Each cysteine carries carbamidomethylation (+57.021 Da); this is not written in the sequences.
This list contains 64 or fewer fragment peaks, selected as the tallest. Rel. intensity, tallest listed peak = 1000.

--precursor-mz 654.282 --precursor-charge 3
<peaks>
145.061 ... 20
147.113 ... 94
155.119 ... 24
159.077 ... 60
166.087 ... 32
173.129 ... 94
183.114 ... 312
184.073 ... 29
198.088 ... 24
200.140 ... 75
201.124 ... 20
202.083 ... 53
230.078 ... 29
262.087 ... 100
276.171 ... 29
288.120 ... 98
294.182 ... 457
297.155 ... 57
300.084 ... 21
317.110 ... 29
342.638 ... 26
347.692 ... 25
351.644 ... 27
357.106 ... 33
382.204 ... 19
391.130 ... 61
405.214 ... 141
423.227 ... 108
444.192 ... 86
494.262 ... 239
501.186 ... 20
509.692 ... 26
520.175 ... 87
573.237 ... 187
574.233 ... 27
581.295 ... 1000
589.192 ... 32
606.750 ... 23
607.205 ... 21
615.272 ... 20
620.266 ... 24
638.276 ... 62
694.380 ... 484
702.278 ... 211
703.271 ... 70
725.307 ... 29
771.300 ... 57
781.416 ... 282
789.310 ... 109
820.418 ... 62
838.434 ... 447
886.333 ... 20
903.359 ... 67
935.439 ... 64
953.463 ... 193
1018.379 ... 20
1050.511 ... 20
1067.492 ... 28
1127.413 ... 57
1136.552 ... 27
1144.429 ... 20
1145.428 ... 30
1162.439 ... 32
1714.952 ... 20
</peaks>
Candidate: (ac)-VM(ox)NM(ox)EESNNGSLSAEFK
Match confidence: 0.99
Mods: acetylation on the N-terminus, oxidation on M2 and oxidation on M4
Share of listed intensity explained: 69%
Cleavages seen: 8 of 16
From protein: Signal transducer and activator of transcription 3 (STAT3, P40763)
Protein's organism: Homo sapiens
Peak labels:
mz,ion
581.295,y5
694.380,y6
294.182,y2
838.434,y8
183.114,int(SL-H2O)
781.416,y7
494.262,y4
405.214,y3-H2O
423.227,y3
262.087,int(M(ox)N)
288.120,int(SAE)
147.113,y1
173.129,int(SL-CO)
520.175,int(NM(ox)EE)
820.418,y8-H2O
391.130,int(NM(ox)E)
159.077,int(SA)
202.083,int(SN)
184.073,int(SN-H2O)
276.171,y2-H2O
347.692,y6(2+)
201.124,int(SL)
145.061,int(GS)
382.204,y7-H2O(2+)

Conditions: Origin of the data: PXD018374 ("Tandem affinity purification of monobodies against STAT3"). The analysed material came from Homo sapiens. For these measurements the instrument was Q Exactive.